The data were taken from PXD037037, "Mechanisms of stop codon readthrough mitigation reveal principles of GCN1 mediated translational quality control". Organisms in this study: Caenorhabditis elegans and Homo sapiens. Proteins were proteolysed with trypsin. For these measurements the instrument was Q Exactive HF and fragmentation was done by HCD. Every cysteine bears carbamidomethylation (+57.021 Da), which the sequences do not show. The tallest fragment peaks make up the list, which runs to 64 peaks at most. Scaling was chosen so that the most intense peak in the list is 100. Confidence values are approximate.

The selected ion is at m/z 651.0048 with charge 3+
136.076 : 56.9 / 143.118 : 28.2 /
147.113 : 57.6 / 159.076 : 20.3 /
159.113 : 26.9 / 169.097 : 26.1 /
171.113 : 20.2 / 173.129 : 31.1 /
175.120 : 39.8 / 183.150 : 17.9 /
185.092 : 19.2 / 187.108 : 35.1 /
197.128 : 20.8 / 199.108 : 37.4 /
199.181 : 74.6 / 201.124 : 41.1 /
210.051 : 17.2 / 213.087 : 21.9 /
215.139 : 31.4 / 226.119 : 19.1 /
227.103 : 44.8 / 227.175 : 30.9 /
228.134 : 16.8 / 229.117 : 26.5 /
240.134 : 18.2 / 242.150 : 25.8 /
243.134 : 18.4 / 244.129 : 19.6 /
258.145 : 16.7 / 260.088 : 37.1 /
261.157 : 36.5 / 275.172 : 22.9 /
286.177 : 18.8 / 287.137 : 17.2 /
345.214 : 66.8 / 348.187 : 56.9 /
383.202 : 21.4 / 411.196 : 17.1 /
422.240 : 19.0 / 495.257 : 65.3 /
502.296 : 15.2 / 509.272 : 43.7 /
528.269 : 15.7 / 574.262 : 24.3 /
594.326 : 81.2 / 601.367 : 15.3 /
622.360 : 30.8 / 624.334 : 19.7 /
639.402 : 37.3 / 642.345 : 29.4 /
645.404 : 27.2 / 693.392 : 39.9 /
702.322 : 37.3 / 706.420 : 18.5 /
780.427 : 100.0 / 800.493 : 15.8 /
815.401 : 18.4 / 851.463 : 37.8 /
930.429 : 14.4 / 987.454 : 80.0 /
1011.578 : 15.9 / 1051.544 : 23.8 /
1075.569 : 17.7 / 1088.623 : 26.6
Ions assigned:
147.11  y1
261.16  y2
348.19  y3
495.26  y4
594.33  y5
693.39  y6
780.43  y7
851.46  y8
411.20  b4
574.26  b5
702.32  b6
815.40  b7
930.43  b8
987.45  b9
244.13  y2-NH3
185.09  b2-H2O
383.20  a4
240.13  int ASV-H2O
242.15  int GLA
258.15  int ASV
286.18  int SVV
136.08  immonium Y
Suggested sequence: TTAHYQLDGLASVVFSNK
Match confidence: 99%
Modifications: none | Molecular formula: C87H135N23O28 | Precursor mass error: +4.0 ppm | Explained intensity: 43% | Species: Caenorhabditis elegans | Precursor neutral mass: 1949.993 Da | Order not shown by the fragments: T1-H4